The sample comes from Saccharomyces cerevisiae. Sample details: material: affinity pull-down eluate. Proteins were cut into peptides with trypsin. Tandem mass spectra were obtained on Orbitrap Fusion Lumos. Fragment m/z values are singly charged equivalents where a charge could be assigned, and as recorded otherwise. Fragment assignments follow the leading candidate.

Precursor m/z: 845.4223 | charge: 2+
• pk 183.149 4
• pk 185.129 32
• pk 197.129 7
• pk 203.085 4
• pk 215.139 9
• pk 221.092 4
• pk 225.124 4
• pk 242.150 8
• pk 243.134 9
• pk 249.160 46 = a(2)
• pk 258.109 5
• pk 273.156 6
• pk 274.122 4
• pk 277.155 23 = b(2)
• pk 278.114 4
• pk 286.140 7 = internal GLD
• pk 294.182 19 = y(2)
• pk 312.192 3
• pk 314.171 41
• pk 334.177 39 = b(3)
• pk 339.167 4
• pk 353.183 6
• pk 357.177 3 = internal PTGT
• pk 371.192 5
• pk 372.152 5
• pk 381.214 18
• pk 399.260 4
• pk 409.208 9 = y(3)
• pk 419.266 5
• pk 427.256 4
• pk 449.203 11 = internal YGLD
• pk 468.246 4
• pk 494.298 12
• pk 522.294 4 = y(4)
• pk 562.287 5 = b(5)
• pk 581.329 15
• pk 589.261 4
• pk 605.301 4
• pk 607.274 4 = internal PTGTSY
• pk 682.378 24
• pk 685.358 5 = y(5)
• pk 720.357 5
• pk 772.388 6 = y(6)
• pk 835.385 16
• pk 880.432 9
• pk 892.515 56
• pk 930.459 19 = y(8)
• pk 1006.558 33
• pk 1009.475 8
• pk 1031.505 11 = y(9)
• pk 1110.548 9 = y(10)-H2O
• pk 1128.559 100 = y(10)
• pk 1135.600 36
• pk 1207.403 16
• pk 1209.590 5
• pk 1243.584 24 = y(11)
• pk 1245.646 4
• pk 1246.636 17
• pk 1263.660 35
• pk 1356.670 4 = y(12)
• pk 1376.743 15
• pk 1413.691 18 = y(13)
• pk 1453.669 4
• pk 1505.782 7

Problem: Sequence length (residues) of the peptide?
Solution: Peptide length = 15 residues.

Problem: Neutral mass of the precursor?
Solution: 1688.830 Da, obtained as 2 × (m/z − 1.00728).

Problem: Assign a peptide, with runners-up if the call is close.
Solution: LYGLDPTGTSYIDFK (secure, 99%)

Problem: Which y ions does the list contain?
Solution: y2, y3, y4, y5, y6, y8, y9, y10, y11, y12 and y13.